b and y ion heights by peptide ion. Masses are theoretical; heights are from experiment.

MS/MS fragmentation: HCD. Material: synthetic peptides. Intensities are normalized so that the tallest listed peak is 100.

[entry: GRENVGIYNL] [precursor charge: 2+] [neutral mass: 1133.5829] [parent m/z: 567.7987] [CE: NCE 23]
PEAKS
x 132.102, y 8, ann y1
x 214.130, y 1, ann b2
x 246.145, y 43, ann y2
x 307.156, y 2, ann b6^2
x 363.698, y 10, ann b7^2
x 409.208, y 28, ann y3
x 445.230, y 12, ann b8^2
x 457.215, y 4, ann b4
x 502.251, y 16, ann b9^2
x 522.292, y 1, ann y4
x 556.284, y 19, ann b5
x 579.314, y 3, ann y5
x 613.305, y 15, ann b6
x 678.382, y 1, ann y6
x 726.389, y 100, ann b7
x 889.453, y 55, ann b8
x 1003.496, y 13, ann b9

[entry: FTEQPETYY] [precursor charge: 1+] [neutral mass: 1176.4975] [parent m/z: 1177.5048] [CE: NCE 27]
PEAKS
x 249.123, y 8, ann b2
x 345.145, y 4, ann y2
x 378.166, y 5, ann b3
x 446.192, y 8, ann y3
x 506.225, y 20, ann b4
x 575.235, y 2, ann y4
x 603.277, y 3, ann b5
x 672.288, y 100, ann y5
x 732.320, y 8, ann b6
x 800.346, y 4, ann y6
x 833.368, y 10, ann b7
x 996.431, y 11, ann b8

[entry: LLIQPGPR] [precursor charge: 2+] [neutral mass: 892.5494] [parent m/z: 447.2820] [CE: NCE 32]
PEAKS
x 175.119, y 2, ann y1
x 213.627, y 2, ann y4^2
x 227.175, y 47, ann b2
x 272.172, y 2, ann y2
x 329.193, y 5, ann y3
x 340.259, y 4, ann b3
x 426.246, y 100, ann y4
x 554.305, y 32, ann y5
x 667.389, y 73, ann y6
x 780.473, y 11, ann y7

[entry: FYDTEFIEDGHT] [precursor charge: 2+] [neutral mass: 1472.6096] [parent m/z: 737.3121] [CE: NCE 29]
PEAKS
x 257.124, y 33, ann y2
x 311.139, y 66, ann b2
x 314.146, y 39, ann y3
x 426.166, y 58, ann b3
x 429.173, y 49, ann y4
x 527.214, y 16, ann b4
x 558.215, y 65, ann y5
x 656.256, y 12, ann b5
x 663.778, y 2, ann y11^2
x 671.299, y 63, ann y6
x 803.325, y 5, ann b6
x 818.368, y 77, ann y7
x 916.409, y 1, ann b7
x 947.411, y 34, ann y8
x 1045.451, y 4, ann b8
x 1048.458, y 42, ann y9
x 1163.485, y 100, ann y10
x 1326.548, y 15, ann y11

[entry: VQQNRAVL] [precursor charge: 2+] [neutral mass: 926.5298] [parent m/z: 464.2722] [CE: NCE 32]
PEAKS
x 132.102, y 11, ann y1
x 228.134, y 24, ann b2
x 231.170, y 4, ann y2
x 313.672, y 10, ann b5^2
x 349.191, y 12, ann b6^2
x 414.738, y 2, ann y7^2
x 458.309, y 3, ann y4
x 572.352, y 18, ann y5
x 626.337, y 6, ann b5
x 697.374, y 23, ann b6
x 700.410, y 100, ann y6
x 796.442, y 6, ann b7
x 828.469, y 21, ann y7

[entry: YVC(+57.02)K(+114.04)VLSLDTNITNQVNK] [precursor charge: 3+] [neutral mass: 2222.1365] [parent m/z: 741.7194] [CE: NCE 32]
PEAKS
x 147.113, y 10, ann y1
x 261.156, y 34, ann y2
x 263.139, y 28, ann b2
x 360.224, y 14, ann y3
x 408.732, y 3, ann y7^2
x 423.170, y 14, ann b3
x 439.234, y 3, ann b6^2
x 488.283, y 11, ann y4
x 602.326, y 27, ann y5
x 665.308, y 10, ann b4
x 703.373, y 100, ann y6
x 764.376, y 17, ann b5
x 816.457, y 29, ann y7
x 877.460, y 16, ann b6
x 930.500, y 28, ann y8
x 964.492, y 8, ann b7
x 981.010, y 3, ann y16^2
x 1031.548, y 21, ann y9
x 1077.576, y 5, ann b8
x 1146.575, y 23, ann y10
x 1259.659, y 5, ann y11
x 1346.691, y 9, ann y12
x 1459.775, y 7, ann y13
x 1558.844, y 3, ann y14

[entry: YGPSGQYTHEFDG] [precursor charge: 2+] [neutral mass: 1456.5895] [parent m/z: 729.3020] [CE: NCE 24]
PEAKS
x 191.066, y 5, ann y2
x 221.092, y 6, ann b2
x 338.135, y 7, ann y3
x 405.177, y 3, ann b4
x 462.198, y 4, ann b5
x 467.177, y 2, ann y4
x 560.738, y 10, ann b10^2
x 590.257, y 3, ann b6
x 604.236, y 9, ann y5
x 619.260, y 100, ann y11^2
x 634.273, y 17, ann b11^2
x 647.770, y 33, ann y12^2
x 691.786, y 26, ann b12^2
x 705.284, y 8, ann y6
x 753.320, y 2, ann b7
x 868.347, y 12, ann y7
x 991.427, y 4, ann b9
x 996.406, y 4, ann y8
x 1053.427, y 16, ann y9
x 1120.469, y 7, ann b10
x 1140.459, y 8, ann y10
x 1237.512, y 5, ann y11
x 1267.538, y 2, ann b11
x 1294.533, y 6, ann y12

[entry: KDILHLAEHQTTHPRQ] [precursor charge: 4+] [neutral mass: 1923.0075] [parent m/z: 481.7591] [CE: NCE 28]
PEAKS
x 147.076, y 25, ann y1
x 200.619, y 3, ann y3^2
x 269.148, y 9, ann y4^2
x 304.182, y 16, ann b5^2
x 353.198, y 3, ann b9^3
x 360.724, y 9, ann b6^2
x 395.884, y 6, ann b10^3
x 396.242, y 6, ann b7^2
x 400.230, y 44, ann y3
x 402.199, y 6, ann y10^3
x 434.225, y 9, ann y7^2
x 439.893, y 25, ann y11^3
x 460.764, y 3, ann b8^2
x 463.249, y 6, ann b12^3
x 470.297, y 6, ann b4
x 485.580, y 22, ann y12^3
x 502.755, y 25, ann y8^2
x 523.274, y 12, ann y13^3
x 529.293, y 9, ann b9^2
x 537.289, y 19, ann y4
x 560.969, y 12, ann y14^3
x 567.276, y 19, ann y9^2
x 593.322, y 16, ann b10^2
x 599.311, y 100, ann y15^3
x 602.794, y 59, ann y10^2
x 607.356, y 19, ann b5
x 638.337, y 9, ann y5
x 659.337, y 38, ann y11^2
x 694.370, y 6, ann b12^2
x 727.866, y 9, ann y12^2
x 739.385, y 19, ann y6
x 867.443, y 3, ann y7

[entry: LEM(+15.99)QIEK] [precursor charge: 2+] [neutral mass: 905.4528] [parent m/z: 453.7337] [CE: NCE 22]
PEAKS
x 147.113, y 18, ann y1
x 243.134, y 58, ann b2
x 276.155, y 15, ann y2
x 332.670, y 6, ann y5^2
x 389.239, y 6, ann y3
x 390.169, y 6, ann b3
x 397.192, y 12, ann y6^2
x 517.298, y 12, ann y4
x 518.228, y 9, ann b4
x 631.312, y 9, ann b5
x 664.333, y 100, ann y5
x 760.355, y 9, ann b6
x 793.376, y 45, ann y6